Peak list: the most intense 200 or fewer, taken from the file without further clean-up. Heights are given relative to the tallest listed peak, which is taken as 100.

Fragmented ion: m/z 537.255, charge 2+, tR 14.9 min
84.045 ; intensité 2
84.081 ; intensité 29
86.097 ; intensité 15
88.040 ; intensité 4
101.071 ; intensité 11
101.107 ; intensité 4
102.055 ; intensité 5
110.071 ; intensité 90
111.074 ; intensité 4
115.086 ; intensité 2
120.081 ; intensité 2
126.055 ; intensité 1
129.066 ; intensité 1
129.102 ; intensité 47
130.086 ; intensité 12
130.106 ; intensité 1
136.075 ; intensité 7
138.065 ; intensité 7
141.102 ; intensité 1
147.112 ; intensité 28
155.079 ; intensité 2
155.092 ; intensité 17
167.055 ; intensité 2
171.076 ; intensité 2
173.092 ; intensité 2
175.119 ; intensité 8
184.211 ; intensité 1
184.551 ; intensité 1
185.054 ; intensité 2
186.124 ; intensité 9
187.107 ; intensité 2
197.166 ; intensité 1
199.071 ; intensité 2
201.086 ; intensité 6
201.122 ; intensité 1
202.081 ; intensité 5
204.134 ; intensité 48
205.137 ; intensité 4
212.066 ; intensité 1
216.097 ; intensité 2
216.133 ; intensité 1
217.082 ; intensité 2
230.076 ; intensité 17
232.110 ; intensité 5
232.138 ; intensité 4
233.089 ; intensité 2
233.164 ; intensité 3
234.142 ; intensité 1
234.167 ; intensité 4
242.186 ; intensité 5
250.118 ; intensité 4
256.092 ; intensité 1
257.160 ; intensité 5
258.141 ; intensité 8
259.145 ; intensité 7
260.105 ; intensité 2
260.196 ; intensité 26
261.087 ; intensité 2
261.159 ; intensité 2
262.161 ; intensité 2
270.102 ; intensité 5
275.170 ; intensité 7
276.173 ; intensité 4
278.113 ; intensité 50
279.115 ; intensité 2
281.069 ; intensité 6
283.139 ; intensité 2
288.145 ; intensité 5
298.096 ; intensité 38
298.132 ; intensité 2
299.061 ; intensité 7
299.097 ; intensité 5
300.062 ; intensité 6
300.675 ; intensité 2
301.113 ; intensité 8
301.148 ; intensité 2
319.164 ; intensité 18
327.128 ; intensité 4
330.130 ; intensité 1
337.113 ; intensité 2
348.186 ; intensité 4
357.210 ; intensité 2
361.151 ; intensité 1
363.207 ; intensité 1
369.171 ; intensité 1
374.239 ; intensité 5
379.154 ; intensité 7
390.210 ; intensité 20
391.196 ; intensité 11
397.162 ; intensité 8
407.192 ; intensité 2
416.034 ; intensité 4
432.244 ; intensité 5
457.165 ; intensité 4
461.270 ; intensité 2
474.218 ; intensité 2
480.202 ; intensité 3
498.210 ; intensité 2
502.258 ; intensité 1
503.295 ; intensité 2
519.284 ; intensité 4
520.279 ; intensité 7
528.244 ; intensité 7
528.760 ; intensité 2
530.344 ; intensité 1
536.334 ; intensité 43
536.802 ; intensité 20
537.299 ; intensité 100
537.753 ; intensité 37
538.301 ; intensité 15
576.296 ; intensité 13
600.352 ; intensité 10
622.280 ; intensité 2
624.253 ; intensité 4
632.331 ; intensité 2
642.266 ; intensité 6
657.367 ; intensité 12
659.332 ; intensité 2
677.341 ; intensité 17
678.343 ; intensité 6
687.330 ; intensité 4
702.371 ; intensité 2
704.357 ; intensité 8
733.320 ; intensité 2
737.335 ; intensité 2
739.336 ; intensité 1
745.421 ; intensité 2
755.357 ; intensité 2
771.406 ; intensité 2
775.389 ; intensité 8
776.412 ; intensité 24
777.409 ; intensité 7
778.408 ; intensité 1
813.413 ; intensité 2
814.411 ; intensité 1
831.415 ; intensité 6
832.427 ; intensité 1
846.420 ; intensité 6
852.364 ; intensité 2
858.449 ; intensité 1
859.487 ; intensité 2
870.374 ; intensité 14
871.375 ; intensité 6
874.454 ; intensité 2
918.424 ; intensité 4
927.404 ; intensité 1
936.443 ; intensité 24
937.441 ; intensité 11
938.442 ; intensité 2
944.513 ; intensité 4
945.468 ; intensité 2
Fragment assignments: 110.071 is Imm-H, 204.134 is y2, 129.102 is y1-H2O, 298.096 is b2, 84.081 is Imm-K-NH3, 147.112 is y1, 776.412 is y8, 936.443 is y9, 319.164 is y3, 677.341 is y7, 86.097 is Imm-L/I, 870.374 is b8, 576.296 is y6, 130.086 is y1-NH3, 937.441 is y9 isotope, 186.124 is y2-H2O, 397.162 is b3, 379.154 is b3-H2O, 777.409 is y8 isotope, 528.244 is p-H2O^2+, 871.375 is b8 isotope, 642.266 is b6, 678.343 is y7 isotope, 299.097 is b2 isotope, 232.110 is int C[Carbamidomethyl]V-CO, 270.102 is a2, 432.244 is y4, 205.137 is y2 isotope, 101.107 is Imm-K, 624.253 is b6-H2O, 88.040 is Imm-D, 918.424 is y9-H2O, 111.074 is Imm-H isotope, 480.202 is b4-H2O, 852.364 is b8-H2O, 498.210 is b4, 737.335 is b7-H2O, 301.148 is y3-H2O, 260.105 is int C[Carbamidomethyl]V, 659.332 is y7-H2O, 187.107 is y2-NH3, 938.442 is y9 2nd isotope, 361.151 is int C[Carbamidomethyl]VT, 130.106 is y1-H2O isotope, 369.171 is a3, 927.404 is b9, 778.408 is y8 2nd isotope, 201.122 is int VT
Putative peptide: HC[Carbamidomethyl]VTGSLDGK
Posterior probability: 99%
Modifications: carbamidomethylation on C2 | Molecular formula: C43H72N14O16S | Calculated monoisotopic mass: 1072.4971 Da | Bond coverage: 8 of 9 | Neutral mass: 1072.495 Da | Stretches of unproven order: G5-S6
Further peaks fit a co-eluting peptide: DNAAQDINSK [z=2] - 230.076 is b2, 234.142 is y2, 301.113 is b3, 348.186 is y3, 461.270 is y4, 704.357 is y6, 775.389 is y7

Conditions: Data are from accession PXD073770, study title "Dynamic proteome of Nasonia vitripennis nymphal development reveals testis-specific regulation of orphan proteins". Origin (species): Nasonia vitripennis. Enzyme used for proteolysis: trypsin. Measured on Q Exactive HF.